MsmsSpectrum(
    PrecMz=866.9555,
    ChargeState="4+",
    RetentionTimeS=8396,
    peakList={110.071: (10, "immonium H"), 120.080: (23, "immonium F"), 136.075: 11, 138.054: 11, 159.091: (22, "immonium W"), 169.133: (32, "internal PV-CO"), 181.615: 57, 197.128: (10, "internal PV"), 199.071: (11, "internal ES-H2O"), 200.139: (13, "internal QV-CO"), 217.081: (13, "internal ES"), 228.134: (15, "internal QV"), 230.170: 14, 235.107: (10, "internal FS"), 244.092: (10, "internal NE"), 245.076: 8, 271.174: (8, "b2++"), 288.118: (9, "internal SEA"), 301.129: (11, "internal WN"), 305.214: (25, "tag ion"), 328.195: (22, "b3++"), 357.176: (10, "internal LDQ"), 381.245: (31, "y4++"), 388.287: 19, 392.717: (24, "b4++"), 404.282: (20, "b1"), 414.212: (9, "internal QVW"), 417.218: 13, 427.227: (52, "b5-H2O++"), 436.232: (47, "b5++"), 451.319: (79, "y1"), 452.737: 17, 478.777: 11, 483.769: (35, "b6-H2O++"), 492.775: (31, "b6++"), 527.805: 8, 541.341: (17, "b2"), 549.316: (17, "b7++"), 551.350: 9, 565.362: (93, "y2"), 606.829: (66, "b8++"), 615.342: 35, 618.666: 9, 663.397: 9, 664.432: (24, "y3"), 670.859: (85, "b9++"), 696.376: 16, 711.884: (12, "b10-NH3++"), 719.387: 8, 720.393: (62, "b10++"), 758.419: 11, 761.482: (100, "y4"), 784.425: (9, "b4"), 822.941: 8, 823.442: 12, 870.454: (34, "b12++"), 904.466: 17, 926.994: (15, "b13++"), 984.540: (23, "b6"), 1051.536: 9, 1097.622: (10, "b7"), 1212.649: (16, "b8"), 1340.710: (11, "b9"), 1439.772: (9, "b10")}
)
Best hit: (tmtpro)-VHNESILDQVWNIFSEASNSEPVNK(tmtpro), 0.99
Mods: a TMTpro tag on the N-terminus and a TMTpro tag on K25 | Calculated monoisotopic mass: 3463.7869 Da | Precursor mass error: +1.7 ppm | Explained intensity: 79% | Bonds covered: 16 of 24 | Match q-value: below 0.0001 | Protein match: Cell growth-regulating nucleolar protein (LYAR, Q9NX58) | Residues: 124-148 | Taxon: Homo sapiens | Precursor neutral mass: 3463.793 Da | Stretches of unproven order: W11-N12, F14-E21

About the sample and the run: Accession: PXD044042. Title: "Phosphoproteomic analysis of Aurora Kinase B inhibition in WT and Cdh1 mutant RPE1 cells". The specimen is from Homo sapiens. Experimental condition: strain: RPE1; material: cells; tmt mix: wild type and Cdh1 mutant, barasertib and untreated. Peptides were produced with trypsin as the protease. Recorded with HCD fragmentation (instrument: Orbitrap Eclipse).